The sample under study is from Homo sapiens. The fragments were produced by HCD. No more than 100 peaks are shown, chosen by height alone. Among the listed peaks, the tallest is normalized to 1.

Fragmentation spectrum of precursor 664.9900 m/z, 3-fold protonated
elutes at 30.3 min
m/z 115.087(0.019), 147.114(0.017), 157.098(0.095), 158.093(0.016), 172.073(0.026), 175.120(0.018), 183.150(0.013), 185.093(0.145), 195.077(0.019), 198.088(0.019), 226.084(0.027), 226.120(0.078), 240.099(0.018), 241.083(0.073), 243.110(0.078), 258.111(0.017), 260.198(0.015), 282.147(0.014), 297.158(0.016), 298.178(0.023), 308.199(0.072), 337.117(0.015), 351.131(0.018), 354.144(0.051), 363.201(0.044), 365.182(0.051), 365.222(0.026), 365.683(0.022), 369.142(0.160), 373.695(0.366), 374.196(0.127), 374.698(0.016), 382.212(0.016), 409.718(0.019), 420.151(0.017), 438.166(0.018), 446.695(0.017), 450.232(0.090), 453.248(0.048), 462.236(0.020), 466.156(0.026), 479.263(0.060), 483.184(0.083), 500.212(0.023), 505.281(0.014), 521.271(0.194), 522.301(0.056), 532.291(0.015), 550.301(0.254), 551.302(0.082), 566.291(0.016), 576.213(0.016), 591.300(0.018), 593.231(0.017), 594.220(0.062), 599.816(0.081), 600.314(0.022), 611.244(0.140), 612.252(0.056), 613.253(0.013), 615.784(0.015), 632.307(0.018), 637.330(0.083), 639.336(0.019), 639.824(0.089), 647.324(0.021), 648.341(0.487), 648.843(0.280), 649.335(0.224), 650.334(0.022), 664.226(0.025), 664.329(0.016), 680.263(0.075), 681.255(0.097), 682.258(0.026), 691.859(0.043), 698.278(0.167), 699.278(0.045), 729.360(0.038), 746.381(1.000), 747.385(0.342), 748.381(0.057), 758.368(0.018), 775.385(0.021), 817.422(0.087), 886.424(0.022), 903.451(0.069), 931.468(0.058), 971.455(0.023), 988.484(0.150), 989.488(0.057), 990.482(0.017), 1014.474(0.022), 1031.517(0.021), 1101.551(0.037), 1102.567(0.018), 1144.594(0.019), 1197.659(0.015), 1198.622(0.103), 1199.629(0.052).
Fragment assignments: 175.12 -> y1, 363.20 -> y3, 450.23 -> y4, 521.27 -> y5, 649.34 -> y6, 746.38 -> y7, 373.70 -> y7++, 817.42 -> y8, 931.47 -> y9, 988.48 -> y10, 1198.62 -> y12, 599.82 -> y12++, 648.34 -> y13++, 691.86 -> y14++, 241.08 -> b2, 369.14 -> b3, 483.18 -> b4, 611.24 -> b5, 698.28 -> b6, 158.09 -> y1-NH3, 632.31 -> y6-NH3, 729.36 -> y7-NH3, 365.18 -> y7-NH3++, 971.46 -> y10-NH3, 591.30 -> y12-NH3++, 639.34 -> y13-H2O++, 639.82 -> y13-NH3++, 351.13 -> b3-H2O, 466.16 -> b4-NH3, 593.23 -> b5-H2O, 594.22 -> b5-NH3, 680.26 -> b6-H2O, 681.26 -> b6-NH3, 157.10 -> internal SP-CO, 172.07 -> internal GN, 185.09 -> internal SP, 226.12 -> internal PQ, 240.10 -> internal EQ-H2O, 243.11 -> internal QN, 258.11 -> internal EQ, 282.15 -> internal SPP, 297.16 -> internal APQ, 308.20 -> internal PPL, 365.22 -> internal PPLG, 382.21 -> internal PLGN, 453.25 -> internal PLGNA, 479.26 -> internal PPLGN, 500.21 -> internal EQNQ, 550.30 -> internal PPLGNA, 365.68 -> y7-NH3++ isotope, 374.20 -> y7++ isotope, 374.70 -> y7++ 2nd isotope, 551.30 -> internal PPLGNA isotope, 600.31 -> y12++ isotope, 612.25 -> b5 isotope, 613.25 -> b5 2nd isotope, 648.84 -> y13++ isotope, 650.33 -> y6 isotope, 682.26 -> b6-NH3 isotope, 699.28 -> b6 isotope, 747.39 -> y7 isotope, 989.49 -> y10 isotope, 1199.63 -> y12 isotope
What it could be:
1) (-17.03)-QEQNQSPPLGNAPQASTSR | very high, 99%
Mods: cyclisation to pyroglutamate on the N-terminus; Calculated monoisotopic mass: 1991.9297 Da; Bond coverage: 15 of 18; Source protein: KN motif and ankyrin repeat domain-containing protein 4 (KANK4, Q5T7N3); Position in protein: 104-122; Species: Homo sapiens